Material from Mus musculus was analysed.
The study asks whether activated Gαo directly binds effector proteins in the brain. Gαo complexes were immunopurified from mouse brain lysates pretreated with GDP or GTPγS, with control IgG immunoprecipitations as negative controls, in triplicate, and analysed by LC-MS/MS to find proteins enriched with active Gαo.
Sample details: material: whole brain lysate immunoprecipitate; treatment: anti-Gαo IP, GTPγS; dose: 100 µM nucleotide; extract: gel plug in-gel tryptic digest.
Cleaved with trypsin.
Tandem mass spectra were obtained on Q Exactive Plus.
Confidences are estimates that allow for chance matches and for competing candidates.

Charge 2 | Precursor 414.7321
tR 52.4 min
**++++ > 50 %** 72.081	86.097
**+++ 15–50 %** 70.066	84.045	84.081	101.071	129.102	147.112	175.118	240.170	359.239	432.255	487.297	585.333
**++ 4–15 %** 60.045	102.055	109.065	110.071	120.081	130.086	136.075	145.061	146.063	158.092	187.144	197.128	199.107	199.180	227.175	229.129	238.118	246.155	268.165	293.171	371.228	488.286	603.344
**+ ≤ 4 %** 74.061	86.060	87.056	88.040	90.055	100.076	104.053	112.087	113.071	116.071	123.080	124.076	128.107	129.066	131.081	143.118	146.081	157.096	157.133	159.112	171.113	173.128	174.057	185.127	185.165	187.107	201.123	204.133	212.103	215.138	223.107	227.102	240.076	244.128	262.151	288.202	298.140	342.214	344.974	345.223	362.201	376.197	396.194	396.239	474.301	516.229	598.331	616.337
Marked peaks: 60.045 [a1] | 70.066 [imm(P)] | 72.081 [imm(V)] | 84.045 [imm(E-H2O)] | 86.097 [imm(L/I)] | 102.055 [imm(E)] | 112.087 [imm(R-NH3)] | 129.102 [GV-CO internal] | 145.061 [b2] | 157.096 [GV internal] | 157.133 [AL-CO internal] | 158.092 [y1-NH3] | 175.118 [y1] | 185.127 [AL internal] | 197.128 [VP internal] | 199.107 [PE-CO internal] | 227.102 [PE internal] | 244.128 [b3] | 288.202 [y2] | 293.171 [y5++] | 298.140 [PEA internal] | 342.214 [y3-NH3] | 359.239 [y3] | 488.286 [y4] | 585.333 [y5]
Plausible peptides:
1) SGVPEALR (99%)
PTMs: none
Elemental formula: C35H61N11O12
Calculated monoisotopic mass: 827.4501 Da
Precursor mass error: -0.6 ppm
Backbone bonds with an ion: 6 of 7
Precursor neutral mass: 827.450 Da
Stretches of unproven order: S1-G2